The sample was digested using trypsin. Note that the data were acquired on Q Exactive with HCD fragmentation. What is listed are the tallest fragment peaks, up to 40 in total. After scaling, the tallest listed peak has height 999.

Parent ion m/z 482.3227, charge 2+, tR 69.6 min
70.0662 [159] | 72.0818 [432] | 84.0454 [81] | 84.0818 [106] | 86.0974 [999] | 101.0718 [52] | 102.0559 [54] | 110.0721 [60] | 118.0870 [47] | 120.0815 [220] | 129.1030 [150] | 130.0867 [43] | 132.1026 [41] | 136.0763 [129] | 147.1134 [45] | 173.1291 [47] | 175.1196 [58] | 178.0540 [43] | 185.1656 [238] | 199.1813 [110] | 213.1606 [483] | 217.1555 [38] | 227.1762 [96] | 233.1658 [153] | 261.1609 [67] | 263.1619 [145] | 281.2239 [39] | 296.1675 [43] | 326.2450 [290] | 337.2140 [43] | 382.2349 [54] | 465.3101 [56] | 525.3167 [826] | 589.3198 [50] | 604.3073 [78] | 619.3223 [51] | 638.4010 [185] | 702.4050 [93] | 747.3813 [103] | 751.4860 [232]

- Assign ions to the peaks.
  72.0818 V immonium, 84.0818 K-NH3 immonium, 86.0974 L/I immonium, 110.0721 H immonium, 129.1030 y1-H2O, 130.0867 y1-NH3, 147.1134 y1, 185.1656 a2, 199.1813 internal-LL-CO, 213.1606 b2, 227.1762 internal-LL, 263.1619 y5++, 326.2450 b3, 525.3167 y5, 638.4010 y6, 751.4860 y7

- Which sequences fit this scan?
  VLLLGHLAK
Estimated probability: 95%

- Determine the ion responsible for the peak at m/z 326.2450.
  The peak at m/z 326.2450 comes from b3, that is, the first 3 residues (VLL), charge 1+.

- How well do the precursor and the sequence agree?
  Error +3.3 ppm vs. calculated m/z 482.3211.

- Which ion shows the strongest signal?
  m/z 86.0974 = L/I immonium; the immonium ion of leucine or isoleucine.

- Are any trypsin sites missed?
  No site was missed.